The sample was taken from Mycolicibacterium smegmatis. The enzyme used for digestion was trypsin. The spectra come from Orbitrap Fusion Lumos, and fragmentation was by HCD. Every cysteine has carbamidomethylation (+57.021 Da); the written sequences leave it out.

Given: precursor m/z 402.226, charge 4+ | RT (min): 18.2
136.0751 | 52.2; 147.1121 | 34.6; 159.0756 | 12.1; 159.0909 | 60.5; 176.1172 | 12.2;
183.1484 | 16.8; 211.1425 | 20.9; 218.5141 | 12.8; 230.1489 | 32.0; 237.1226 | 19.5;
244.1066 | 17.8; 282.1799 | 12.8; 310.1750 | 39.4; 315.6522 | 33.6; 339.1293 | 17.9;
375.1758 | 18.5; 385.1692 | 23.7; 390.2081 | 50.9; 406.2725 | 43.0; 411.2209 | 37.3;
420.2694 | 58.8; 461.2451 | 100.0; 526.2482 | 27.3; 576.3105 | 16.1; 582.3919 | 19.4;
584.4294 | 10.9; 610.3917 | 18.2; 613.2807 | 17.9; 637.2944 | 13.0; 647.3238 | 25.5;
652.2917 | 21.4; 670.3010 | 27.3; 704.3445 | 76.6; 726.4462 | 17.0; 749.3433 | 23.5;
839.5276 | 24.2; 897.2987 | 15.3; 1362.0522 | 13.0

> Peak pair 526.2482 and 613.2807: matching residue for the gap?
The gap equals 87.0325 and corresponds to serine (S), which has a residue mass of 87.0320.

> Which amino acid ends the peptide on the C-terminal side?
Lysine (K)

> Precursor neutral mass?
That works out to 1604.875 Da: (m/z − 1.00728) × 4.

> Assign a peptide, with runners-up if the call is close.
{"TKSKPLALPGSDTYK": 0.99}

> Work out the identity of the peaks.
ion	m/z
Imm-Y	136.08
y1	147.11
b2	230.15
int. PLA	282.18
y2	310.18
y7-18(2+)	375.18
y3	411.22
b8(2+)	420.27
y4	526.25
y5	613.28
y6-18	652.29
y6	670.30
b7	726.45
y7-18	749.34
b8	839.53